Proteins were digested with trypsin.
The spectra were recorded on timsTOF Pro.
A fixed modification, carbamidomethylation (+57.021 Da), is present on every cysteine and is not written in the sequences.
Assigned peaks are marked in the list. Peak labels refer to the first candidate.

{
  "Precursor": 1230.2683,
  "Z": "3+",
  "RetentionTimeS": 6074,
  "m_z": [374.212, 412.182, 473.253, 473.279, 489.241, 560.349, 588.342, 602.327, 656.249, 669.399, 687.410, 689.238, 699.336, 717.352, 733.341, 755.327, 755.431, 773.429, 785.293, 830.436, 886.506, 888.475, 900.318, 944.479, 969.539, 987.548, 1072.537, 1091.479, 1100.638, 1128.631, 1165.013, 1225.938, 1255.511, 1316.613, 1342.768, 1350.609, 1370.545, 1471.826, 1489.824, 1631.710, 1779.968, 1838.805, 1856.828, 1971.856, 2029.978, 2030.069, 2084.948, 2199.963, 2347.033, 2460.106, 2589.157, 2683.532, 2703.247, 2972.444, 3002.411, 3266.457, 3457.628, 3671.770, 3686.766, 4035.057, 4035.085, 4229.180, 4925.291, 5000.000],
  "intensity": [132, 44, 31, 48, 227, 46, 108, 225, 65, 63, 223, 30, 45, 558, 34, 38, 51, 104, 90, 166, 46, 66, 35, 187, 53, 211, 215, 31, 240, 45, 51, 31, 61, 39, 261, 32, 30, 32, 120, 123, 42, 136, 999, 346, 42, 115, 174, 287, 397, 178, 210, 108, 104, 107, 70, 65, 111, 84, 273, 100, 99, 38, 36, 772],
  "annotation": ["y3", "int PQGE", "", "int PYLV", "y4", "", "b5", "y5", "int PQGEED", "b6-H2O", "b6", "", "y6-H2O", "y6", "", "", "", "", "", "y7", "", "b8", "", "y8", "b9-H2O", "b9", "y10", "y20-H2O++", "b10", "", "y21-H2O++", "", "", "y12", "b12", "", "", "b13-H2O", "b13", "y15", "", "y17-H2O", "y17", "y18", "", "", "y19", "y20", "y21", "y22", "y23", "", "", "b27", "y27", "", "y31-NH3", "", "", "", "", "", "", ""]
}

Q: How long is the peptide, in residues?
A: It has 33 residues.

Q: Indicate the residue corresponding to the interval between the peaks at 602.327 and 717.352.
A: The interval measures 115.025 and matches aspartate (D), residue mass 115.027.

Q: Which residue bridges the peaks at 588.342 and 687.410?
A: The gap is 99.068, which matches valine (V), residue mass 99.068.

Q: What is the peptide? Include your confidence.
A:
* TLPYLVSNVIELFDLDPQGEEDEGANIDLDAQR (99%)

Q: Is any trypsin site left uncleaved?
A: Missed cleavages: none.